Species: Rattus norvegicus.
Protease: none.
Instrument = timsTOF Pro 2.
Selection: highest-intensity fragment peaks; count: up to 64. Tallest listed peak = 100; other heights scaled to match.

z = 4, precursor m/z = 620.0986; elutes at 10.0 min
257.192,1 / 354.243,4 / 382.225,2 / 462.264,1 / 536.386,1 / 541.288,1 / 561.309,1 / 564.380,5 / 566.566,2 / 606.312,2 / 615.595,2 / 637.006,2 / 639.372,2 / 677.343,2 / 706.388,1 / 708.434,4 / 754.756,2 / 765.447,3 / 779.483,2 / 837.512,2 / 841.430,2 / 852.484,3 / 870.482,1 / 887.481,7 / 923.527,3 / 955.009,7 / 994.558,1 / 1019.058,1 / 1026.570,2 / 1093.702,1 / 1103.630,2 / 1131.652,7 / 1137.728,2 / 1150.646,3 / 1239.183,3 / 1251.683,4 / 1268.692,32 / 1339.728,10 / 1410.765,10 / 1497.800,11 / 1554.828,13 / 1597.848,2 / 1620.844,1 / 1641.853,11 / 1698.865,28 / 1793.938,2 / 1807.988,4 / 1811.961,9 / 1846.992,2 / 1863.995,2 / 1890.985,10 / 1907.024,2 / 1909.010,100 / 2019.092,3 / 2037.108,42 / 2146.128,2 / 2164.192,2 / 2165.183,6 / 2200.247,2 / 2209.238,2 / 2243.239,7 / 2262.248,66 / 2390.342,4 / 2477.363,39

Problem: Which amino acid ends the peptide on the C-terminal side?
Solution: Threonine (T)

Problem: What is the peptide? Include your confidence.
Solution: SKPKKPLGSGSAAPQRPIATQRTT (0.99)

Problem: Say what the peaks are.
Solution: 257.19 int(KK); 354.24 int(KPK); 561.31 b(12)-NH3^2+; 564.38 int(PKKPL); 606.31 y(5); 615.60 parent-H2O^4+; 637.01 y(19)^3+; 677.34 y(6); 754.76 y(22)^3+; 841.43 y(17)-NH3^2+; 887.48 y(8); 955.01 y(19)^2+; 1019.06 y(20)^2+; 1026.57 y(9)-NH3; 1239.18 parent^2+; 1251.68 y(11)-NH3; 1268.69 y(11); 1339.73 y(12); 1410.77 y(13); 1497.80 y(14); 1554.83 y(15); 1641.85 y(16); 1698.87 y(17); 1793.94 y(18)-H2O; 1811.96 y(18); 1890.99 y(19)-H2O; 1909.01 y(19); 2019.09 y(20)-H2O; 2037.11 y(20); 2165.18 y(21); 2262.25 y(22); 2390.34 y(23); 2477.36 parent